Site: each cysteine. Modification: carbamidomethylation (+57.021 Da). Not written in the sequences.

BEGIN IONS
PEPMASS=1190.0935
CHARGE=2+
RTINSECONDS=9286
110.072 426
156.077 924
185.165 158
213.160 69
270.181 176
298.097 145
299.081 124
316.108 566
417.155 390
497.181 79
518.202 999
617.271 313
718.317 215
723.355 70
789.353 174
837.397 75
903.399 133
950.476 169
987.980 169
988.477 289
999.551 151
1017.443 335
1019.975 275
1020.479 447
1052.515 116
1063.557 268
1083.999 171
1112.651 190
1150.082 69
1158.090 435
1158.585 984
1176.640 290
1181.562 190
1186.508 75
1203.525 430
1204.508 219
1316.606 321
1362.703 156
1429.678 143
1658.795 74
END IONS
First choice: IVGAPM(+15.99)HDLLLWNNATVTTCH
Certainty: probable, 90%
Formula: C104H163N29O31S2 | Calculated mass: 2378.1511 Da | Precursor error: +9.0 ppm | Intensity explained: 91% | Cleavages seen: 16 of 20 | Source protein: C-1-tetrahydrofolate synthase, cytoplasmic (MTHFD1, P11586) | Location: 176-196 | Protein's organism: Homo sapiens | Measured neutral mass: 2378.172 Da
Peak labels: [(110.07, "immonium H"), (156.08, "y1"), (185.17, "a2"), (213.16, "b2"), (270.18, "b3"), (298.10, "y2-H2O"), (316.11, "y2"), (417.16, "y3"), (497.18, "int PM(+15.99)HD"), (518.20, "y4"), (617.27, "y5"), (718.32, "y6"), (789.35, "y7"), (837.40, "b8"), (903.40, "y8"), (950.48, "b9"), (987.98, "y17-CH4SO^2"), (988.48, "y17-CH4SO^2 iso1"), (1017.44, "y9"), (1019.98, "y17^2"), (1020.48, "y17^2 iso1"), (1063.56, "b10"), (1084.00, "y19^2"), (1112.65, "b11-CH4SO"), (1158.09, "p-CH4SO^2"), (1158.59, "p-CH4SO^2 iso1"), (1176.64, "b11"), (1181.56, "p-NH3^2"), (1186.51, "y10-NH3"), (1203.53, "y10"), (1316.61, "y11"), (1429.68, "y12")]

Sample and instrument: Species sampled: Homo sapiens. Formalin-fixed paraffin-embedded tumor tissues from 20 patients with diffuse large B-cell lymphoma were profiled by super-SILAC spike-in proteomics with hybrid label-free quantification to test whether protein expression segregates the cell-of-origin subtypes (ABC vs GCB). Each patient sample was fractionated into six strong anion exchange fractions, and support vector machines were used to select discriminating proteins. Sample conditions: material: formalin-fixed paraffin-embedded tumor tissue; clinical group: diffuse large B-cell lymphoma; mixed: patient tumor and super-SILAC cell line standard; extract: tryptic peptides, strong anion exchange fractionation. Fragmentation: HCD.